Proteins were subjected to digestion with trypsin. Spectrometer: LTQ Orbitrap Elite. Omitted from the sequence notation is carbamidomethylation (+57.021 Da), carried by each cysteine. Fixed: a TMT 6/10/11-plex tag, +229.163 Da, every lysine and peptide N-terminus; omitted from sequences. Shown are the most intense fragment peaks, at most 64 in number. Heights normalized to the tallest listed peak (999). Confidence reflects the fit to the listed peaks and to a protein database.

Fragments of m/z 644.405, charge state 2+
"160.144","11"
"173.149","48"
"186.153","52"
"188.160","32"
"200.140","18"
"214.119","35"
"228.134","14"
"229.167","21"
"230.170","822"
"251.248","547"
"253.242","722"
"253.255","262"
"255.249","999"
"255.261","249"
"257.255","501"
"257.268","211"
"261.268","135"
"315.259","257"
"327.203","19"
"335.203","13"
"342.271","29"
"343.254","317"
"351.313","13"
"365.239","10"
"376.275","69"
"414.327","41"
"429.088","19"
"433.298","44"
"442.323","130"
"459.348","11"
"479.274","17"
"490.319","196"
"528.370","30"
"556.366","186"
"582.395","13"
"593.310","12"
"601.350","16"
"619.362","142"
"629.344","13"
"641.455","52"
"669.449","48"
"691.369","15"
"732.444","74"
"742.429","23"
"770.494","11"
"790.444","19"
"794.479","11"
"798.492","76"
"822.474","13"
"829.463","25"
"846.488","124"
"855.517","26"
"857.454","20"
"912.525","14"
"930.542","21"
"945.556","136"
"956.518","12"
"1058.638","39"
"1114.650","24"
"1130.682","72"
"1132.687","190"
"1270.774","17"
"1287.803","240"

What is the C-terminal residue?
K, lysine.

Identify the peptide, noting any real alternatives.
IVNLEGGK
Confidence in the match: 99%

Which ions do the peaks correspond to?
230.17 is tag ion, 343.25 is b1, 315.26 is a1, 1287.80 is precursor, 490.32 is y3, 556.37 is b3, 619.36 is y4, 945.56 is y7, 442.32 is b2, 846.49 is y6, 798.49 is b5, 732.44 is y5, 376.28 is y1, 641.46 is a4, 669.45 is b4, 433.30 is y2, 414.33 is a2, 528.37 is a3, 855.52 is b6, 829.46 is y6-NH3, 327.20 is int. VNL, 601.35 is y4-H2O, 770.49 is a5

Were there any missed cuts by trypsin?
Count: 0.

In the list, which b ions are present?
b1, b2, b3, b4, b5 and b6.

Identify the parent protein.
Fatty acid-binding protein, liver-type (A0A3Q2GN34), residues 82 to 89.

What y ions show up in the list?
y1, y2, y3, y4, y5, y6 and y7.